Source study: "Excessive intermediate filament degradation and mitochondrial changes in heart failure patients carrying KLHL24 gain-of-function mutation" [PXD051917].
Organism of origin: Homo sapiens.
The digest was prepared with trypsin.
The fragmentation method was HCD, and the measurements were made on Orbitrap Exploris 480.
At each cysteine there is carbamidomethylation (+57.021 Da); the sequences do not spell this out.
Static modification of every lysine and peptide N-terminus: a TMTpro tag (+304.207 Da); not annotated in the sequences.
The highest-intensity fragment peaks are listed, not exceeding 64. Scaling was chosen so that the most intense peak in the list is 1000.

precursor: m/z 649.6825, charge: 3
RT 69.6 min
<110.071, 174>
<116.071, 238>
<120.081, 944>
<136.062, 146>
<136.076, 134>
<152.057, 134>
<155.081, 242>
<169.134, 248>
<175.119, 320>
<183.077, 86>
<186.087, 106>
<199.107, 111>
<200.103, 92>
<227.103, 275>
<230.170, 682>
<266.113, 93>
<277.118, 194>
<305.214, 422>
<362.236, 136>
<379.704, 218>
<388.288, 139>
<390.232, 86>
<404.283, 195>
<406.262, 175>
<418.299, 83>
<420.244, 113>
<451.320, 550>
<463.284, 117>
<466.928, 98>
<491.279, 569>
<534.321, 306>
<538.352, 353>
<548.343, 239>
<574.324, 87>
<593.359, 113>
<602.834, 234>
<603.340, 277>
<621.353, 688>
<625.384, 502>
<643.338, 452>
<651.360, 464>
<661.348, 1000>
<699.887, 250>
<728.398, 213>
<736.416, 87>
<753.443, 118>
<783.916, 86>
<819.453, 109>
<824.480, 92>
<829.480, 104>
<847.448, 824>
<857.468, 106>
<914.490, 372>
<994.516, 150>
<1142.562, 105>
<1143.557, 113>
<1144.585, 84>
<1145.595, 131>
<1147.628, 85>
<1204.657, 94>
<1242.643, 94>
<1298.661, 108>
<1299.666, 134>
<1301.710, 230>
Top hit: TQSPEFEAQSSK (confident, 99%)
Mods: only the fixed ones
Molecular formula: C72[13C]14H137N17[15N]4O29
Monoisotopic mass: 1946.0242 Da
Intensity explained: 37%
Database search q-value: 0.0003
From protein: Zinc finger protein 768 (ZNF768, Q9H5H4)
Taxon: Homo sapiens
Residues the ladder does not order: P4-E5
What each peak is: {"y1 +K": 451.320, "y2 +S": 538.352, "y3 +S": 625.384, "y4 +Q": 753.443, "y5 +A": 824.480, "b1 +T": 406.262, "b2 +Q": 534.321, "b3 +S": 621.353, "b5 +PE": 847.448, "b6 +F": 994.516, "y4-NH3": 736.416, "b3-H2O": 603.340, "a3": 593.359, "a5": 819.453, "F immonium": 120.081, "intact tag": 305.214}